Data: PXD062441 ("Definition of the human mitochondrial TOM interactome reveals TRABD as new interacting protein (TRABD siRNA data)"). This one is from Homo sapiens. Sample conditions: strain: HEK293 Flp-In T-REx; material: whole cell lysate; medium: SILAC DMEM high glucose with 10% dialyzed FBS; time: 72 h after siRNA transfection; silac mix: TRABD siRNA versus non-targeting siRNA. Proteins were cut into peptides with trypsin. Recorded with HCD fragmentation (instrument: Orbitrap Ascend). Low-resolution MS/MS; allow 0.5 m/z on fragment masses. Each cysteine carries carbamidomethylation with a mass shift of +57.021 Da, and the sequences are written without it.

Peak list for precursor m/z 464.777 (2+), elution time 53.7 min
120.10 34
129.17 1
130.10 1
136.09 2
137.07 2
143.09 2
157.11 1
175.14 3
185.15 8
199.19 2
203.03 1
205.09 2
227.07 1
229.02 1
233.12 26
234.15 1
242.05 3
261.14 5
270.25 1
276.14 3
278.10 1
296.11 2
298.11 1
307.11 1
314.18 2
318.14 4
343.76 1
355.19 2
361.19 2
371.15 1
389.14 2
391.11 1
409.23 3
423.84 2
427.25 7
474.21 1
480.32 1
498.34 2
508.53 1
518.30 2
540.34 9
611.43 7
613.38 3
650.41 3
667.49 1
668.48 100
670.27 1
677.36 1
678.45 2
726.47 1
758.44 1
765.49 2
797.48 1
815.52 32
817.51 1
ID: LFGALLER[+10.0083] 99%
PTMs: a heavy SILAC label on R8; Elemental formula: C37[13C]6H71N7[15N]4O11; Calculated monoisotopic mass: 927.5417 Da; Intensity explained: 79%; Backbone bonds with an ion: 6 of 7; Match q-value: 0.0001; Protein: Nucleolar complex protein 4 homolog (NOC4L, Q9BVI4); Species: Homo sapiens; Measured neutral mass: 927.539 Da; Residues the ladder does not order: L6-E7
Fragment assignments: 185.15 = y1+ +R[+10.0083], 427.25 = y3+ +LE, 540.34 = y4+ +L, 611.43 = y5+ +A, 668.48 = y6+ +G, 815.52 = y7+ +F, 261.14 = b2+ +LF, 318.14 = b3+ +G, 296.11 = y2-H2O+, 409.23 = y3-H2O+, 650.41 = y6-H2O+, 233.12 = a2+, 361.19 = a4+, 120.10 = immonium F